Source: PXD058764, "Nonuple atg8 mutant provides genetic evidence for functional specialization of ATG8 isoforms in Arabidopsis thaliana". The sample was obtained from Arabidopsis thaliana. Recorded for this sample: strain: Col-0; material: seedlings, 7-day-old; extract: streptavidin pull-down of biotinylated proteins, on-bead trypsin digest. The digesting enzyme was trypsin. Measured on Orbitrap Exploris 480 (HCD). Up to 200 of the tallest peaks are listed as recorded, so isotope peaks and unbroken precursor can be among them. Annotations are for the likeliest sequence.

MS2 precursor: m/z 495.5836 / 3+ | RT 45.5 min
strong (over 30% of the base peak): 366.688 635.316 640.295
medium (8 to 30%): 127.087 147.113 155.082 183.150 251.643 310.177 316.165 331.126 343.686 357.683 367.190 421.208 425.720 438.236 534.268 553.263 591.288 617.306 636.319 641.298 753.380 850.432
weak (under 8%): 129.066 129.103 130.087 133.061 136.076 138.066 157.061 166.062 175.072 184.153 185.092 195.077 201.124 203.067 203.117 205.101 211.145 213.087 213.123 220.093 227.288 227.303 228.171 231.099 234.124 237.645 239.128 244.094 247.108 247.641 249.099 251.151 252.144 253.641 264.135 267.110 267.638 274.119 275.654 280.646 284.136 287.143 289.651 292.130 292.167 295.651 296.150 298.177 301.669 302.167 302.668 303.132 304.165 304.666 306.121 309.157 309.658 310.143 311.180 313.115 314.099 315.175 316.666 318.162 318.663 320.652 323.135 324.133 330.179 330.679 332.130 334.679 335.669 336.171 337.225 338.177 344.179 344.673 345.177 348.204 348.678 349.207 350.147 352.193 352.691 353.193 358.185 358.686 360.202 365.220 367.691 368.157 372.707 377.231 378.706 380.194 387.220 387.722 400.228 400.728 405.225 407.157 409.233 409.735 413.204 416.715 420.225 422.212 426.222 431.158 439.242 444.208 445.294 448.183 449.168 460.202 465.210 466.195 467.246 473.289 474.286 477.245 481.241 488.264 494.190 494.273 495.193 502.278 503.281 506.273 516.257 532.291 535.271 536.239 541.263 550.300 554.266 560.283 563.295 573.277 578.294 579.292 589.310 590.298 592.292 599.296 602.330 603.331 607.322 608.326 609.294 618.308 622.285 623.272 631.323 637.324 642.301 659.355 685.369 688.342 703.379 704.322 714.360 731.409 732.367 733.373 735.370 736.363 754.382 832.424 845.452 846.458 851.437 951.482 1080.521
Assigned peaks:
mz,ion
640.295,y5
366.688,b7++
635.316,b6
641.298,y5 isotope
357.683,b7-H2O++
310.177,y2
183.150,internal PL-CO
753.380,y6
331.126,internal SDQ
617.306,b6-H2O
421.208,y3-NH3
367.190,b7++ isotope
553.263,y4
636.319,b6 isotope
127.087,a2
850.432,y7
438.236,y3
147.113,y1
534.268,b5
155.082,b2
425.720,y7++
129.103,y1-H2O
358.185,b7-H2O++ isotope
607.322,a6
754.382,y6 isotope
420.225,y3-H2O
318.162,b6++
203.067,internal SD
405.225,b4
244.094,internal DQ
267.110,internal HE
136.076,Imm-Y
578.294,internal PLHET
494.190,internal SDQY
618.308,b6-H2O isotope
251.151,internal LH
130.087,y1-NH3
309.157,b6-H2O++
350.147,internal HET-H2O
851.437,y7 isotope
211.145,internal PL
506.273,a5
377.231,a4
368.157,internal HET
426.222,y7++ isotope
622.285,y5-H2O
642.301,y5 2nd isotope
732.367,b7
264.135,internal QY-CO
348.204,internal PLH
554.266,y4 isotope
477.245,internal PLHE
623.272,y5-NH3
292.167,y2-H2O
311.180,y2 isotope
332.130,internal SDQ isotope
439.242,y3 isotope
845.452,b8
535.271,b5 isotope
213.087,internal ET-H2O
267.638,b5++
175.072,internal SD-CO
541.263,internal PISDQ
184.153,internal PL-CO isotope
413.204,internal PISD
422.212,y3-NH3 isotope
481.241,internal LHET
313.115,internal SDQ-H2O
367.691,b7++ 2nd isotope
292.130,internal QY
714.360,y12++
249.099,internal HE-H2O
380.194,internal LHE
579.292,internal PLHET isotope
735.370,y6-H2O
444.208,internal ISDQ
416.715,y7-H2O++
733.373,b7 isotope
298.177,internal PIS
320.652,y5++
516.257,b5-H2O
536.239,y4-NH3
608.326,a6 isotope
318.663,b6++ isotope
309.658,b6-H2O++ isotope
407.157,internal DQY
1080.521,y9
358.686,b7-H2O++ 2nd isotope
951.482,y8
637.324,b6 2nd isotope
704.322,internal PISDQY
832.424,y7-H2O
201.124,internal IS
609.294,y10++
465.210,internal HETP
495.193,internal SDQY isotope
846.458,b8 isotope
349.207,internal PLH isotope
203.117,b4++
231.099,internal ET
Best candidate: GPLHETPISDQYK
Confidence: confident
Chemical formula: C66H101N17O22
Matched intensity: 74%
Cleavages seen: 12 of 12
Observed mass: 1483.729 Da